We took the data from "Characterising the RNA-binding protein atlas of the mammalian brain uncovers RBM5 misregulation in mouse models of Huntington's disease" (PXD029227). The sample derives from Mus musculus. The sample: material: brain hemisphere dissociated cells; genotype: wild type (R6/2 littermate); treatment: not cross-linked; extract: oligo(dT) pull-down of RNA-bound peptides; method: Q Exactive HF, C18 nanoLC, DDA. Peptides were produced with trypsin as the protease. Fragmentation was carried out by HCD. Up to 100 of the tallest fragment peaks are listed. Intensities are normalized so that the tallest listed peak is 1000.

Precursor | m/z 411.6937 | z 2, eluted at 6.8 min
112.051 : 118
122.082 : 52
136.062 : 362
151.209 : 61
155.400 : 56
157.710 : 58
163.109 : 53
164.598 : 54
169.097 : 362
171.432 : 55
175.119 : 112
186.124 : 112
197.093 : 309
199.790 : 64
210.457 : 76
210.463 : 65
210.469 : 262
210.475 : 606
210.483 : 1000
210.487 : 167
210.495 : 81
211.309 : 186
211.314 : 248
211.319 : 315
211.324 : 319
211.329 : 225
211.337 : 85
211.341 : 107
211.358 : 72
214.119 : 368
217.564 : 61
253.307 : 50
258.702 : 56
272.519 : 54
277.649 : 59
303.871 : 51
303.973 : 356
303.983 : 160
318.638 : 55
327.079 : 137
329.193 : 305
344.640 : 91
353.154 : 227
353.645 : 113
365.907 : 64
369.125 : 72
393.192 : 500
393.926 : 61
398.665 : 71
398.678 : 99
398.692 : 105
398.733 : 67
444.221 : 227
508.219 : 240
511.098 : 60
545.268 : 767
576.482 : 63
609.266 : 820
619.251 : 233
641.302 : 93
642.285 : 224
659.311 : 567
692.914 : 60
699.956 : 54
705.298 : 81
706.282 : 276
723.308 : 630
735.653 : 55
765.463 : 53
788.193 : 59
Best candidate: VNTDAM[+15.9949]R
Estimated probability: 99%
PTMs: oxidation on M6
Formula: C31H55N11O13S
Theoretical neutral mass: 821.3702 Da
Precursor error: +3.3 ppm
Explained intensity: 42%
Source protein: Neurofilament heavy polypeptide (Nefh, P19246)
Residues: 304-310
Measured neutral mass: 821.373 Da
Assigned peaks:
* 175.119 = y1 +R
* 393.192 = y3 +AM[+15.9949]
* 508.219 = y4 +D
* 609.266 = y5 +T
* 723.308 = y6 +N
* 214.119 = b2 +VN
* 329.193 = y3-CH4SO
* 444.221 = y4-CH4SO
* 545.268 = y5-CH4SO
* 659.311 = y6-CH4SO
* 705.298 = y6-H2O
* 706.282 = y6-NH3
* 353.154 = y6-H2O^2
* 353.645 = y6-NH3^2
* 197.093 = b2-NH3
* 186.124 = a2